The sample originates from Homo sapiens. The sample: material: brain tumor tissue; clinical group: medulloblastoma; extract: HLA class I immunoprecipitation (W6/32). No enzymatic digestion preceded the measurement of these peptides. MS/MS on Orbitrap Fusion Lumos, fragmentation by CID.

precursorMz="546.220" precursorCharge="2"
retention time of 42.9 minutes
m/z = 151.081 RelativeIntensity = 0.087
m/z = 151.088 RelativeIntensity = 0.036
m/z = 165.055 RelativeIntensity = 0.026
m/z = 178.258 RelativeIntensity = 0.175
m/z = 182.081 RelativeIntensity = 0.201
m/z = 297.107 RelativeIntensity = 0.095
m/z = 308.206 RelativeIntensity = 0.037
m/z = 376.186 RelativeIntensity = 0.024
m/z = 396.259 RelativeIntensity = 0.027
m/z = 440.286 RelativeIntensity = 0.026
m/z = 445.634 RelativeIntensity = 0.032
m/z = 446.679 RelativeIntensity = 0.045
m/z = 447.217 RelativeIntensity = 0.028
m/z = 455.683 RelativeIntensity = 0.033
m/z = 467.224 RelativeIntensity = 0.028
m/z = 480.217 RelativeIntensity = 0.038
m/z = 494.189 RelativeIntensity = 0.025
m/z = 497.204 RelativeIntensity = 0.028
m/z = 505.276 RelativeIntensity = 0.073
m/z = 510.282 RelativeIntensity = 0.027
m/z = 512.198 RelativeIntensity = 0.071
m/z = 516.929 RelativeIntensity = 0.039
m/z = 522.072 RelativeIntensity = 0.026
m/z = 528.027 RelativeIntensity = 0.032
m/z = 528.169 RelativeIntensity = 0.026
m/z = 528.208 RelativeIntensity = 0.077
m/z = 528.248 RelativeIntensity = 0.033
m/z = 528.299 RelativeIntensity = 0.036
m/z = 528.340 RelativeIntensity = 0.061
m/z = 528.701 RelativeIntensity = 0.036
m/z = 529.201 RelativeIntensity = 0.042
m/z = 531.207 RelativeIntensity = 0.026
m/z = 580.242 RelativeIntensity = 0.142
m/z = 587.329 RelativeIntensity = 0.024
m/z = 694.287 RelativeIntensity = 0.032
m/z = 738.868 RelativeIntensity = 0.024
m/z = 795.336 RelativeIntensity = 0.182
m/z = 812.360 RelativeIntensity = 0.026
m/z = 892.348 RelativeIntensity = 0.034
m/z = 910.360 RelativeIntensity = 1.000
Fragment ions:
- y1 +Y, 182.081
- y2 +D, 297.107
- y4 +NT, 512.198
- b5, 580.242
- b6 +N, 694.287
- b7 +T, 795.336
- b8 +D, 910.360
- y4-H2O, 494.189
- b8-H2O, 892.348
Proposed sequence: M[+15.9949]PTAYNTDY
Probability correct: 0.98
Could also be: -
Modifications: oxidation on M1 | Chemical formula: C47H66N10O18S | Theoretical neutral mass: 1090.4277 Da | Bond coverage: 4 of 8 | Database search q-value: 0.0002 | Precursor neutral mass: 1090.425 Da | Order not fixed by the main ion series: M1-Y5